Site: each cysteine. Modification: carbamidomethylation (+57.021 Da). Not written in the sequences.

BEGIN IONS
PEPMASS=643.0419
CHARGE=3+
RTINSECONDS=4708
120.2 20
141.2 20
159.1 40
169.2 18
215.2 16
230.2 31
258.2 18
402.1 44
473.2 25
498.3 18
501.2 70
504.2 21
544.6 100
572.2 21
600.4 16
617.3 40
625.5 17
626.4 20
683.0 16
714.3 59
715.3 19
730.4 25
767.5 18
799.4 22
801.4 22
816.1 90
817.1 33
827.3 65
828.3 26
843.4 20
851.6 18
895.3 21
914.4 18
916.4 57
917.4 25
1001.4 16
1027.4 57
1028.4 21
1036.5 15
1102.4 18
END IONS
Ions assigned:
120.2  immonium F
544.6  y15+++
600.4  y17+++
767.5  y14++
816.1  y15++
851.6  y16++
1036.5  y9+
Matches:
  GAPAPGILTLTTSLSKPFR, probability 90%
Theoretical neutral mass: 1926.0938 Da; Precursor error: +5.2 ppm; Intensity explained: 22%; Measured neutral mass: 1926.104 Da; Residues whose order the peaks leave open: G1-A2, G6-L10, T11-R19

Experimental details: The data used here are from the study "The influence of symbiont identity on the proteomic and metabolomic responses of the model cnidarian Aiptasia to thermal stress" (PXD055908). Biological source: Exaiptasia diaphana. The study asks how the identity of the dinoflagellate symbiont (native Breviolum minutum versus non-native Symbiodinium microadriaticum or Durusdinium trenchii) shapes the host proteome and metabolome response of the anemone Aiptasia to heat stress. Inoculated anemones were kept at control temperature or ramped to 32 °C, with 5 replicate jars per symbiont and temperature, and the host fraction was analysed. Conditions of this sample: material: host tissue fraction (symbionts removed). The proteins underwent trypsin digestion. The spectra come from Orbitrap Fusion Lumos, and fragmentation was by HCD. Low-resolution MS/MS; allow 0.5 m/z on fragment masses.